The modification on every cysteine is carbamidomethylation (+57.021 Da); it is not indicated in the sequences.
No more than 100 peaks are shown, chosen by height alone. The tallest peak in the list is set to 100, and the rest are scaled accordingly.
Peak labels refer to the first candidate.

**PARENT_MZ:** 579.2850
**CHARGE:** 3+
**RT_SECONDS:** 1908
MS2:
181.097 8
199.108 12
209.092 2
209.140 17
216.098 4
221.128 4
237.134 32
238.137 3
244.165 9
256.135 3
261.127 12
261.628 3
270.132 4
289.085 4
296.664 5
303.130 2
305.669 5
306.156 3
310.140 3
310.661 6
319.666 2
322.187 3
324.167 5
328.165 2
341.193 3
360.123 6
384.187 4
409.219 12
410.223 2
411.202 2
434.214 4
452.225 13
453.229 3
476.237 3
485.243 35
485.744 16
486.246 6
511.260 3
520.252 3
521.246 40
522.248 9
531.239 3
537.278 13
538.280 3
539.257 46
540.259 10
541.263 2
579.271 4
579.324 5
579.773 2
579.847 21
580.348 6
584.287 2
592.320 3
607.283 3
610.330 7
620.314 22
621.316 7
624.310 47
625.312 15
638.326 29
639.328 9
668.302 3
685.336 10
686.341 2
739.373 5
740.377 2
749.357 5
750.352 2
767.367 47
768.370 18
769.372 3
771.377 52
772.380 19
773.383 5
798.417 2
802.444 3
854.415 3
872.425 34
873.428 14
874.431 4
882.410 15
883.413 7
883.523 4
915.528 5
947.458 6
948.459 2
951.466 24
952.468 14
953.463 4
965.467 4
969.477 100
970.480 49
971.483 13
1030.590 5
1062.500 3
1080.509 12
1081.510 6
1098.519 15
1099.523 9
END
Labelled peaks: int. PT-18 = 181.097, int. PT = 199.108, a2 = 209.140, int. SQ = 216.098, b2 = 237.134, b2 13C = 238.137, b5-18^2 = 261.127, b5-18^2 13C = 261.628, b5^2 = 270.132, int. SQS = 303.130, b3-18 = 306.156, b6-18^2 = 310.661, b6^2 = 319.666, y2 = 322.187, b3 = 324.167, b7^2 = 384.187, y3 = 409.219, y3 13C = 410.223, b4-18 = 434.214, b4 = 452.225, b4 13C = 453.229, y8-18^2 = 476.237, y8^2 = 485.243, y8^2 13C = 485.744, y8^2 13C2 = 486.246, a5 = 511.260, y4-17 = 520.252, b5-18 = 521.246, b5-18 13C = 522.248, y4 = 537.278, y4 13C = 538.280, b5 = 539.257, b5 13C = 540.259, b5 13C2 = 541.263, y5-17 = 607.283, a6 = 610.330, b6-18 = 620.314, b6-18 13C = 621.316, y5 = 624.310, y5 13C = 625.312, b6 = 638.326, b6 13C = 639.328, a7 = 739.373, a7 13C = 740.377, b7-18 = 749.357, b7 = 767.367, b7 13C = 768.370, b7 13C2 = 769.372, y6 = 771.377, y6 13C = 772.380, y6 13C2 = 773.383, y7-18 = 854.415, y7 = 872.425, y7 13C = 873.428, y7 13C2 = 874.431, b9-18 = 947.458, b9-18 13C = 948.459, y8-18 = 951.466, y8-18 13C = 952.468, y8-18 13C2 = 953.463, b9 = 965.467, y8 = 969.477, y8 13C = 970.480, y8 13C2 = 971.483, y9-18 = 1080.509, y9-18 13C = 1081.510, y9 = 1098.519, y9 13C = 1099.523
Candidate sequences:
1. HVSQSVEPTFSQSFR (confidence 99%)
Modified residues: none
Formula: C76H114N22O25
Calculated monoisotopic mass: 1734.8325 Da
Precursor mass error: +0.4 ppm
Matched intensity: 86%
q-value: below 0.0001
Observed mass: 1734.833 Da
Residues the ladder does not order: H1-V2, F14-R15

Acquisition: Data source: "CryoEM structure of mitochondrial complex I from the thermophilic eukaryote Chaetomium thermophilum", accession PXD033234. Source organism: Thermochaetoides thermophila. Protein digestion was performed with trypsin. Instrument = Orbitrap Fusion Lumos; fragmentation = HCD.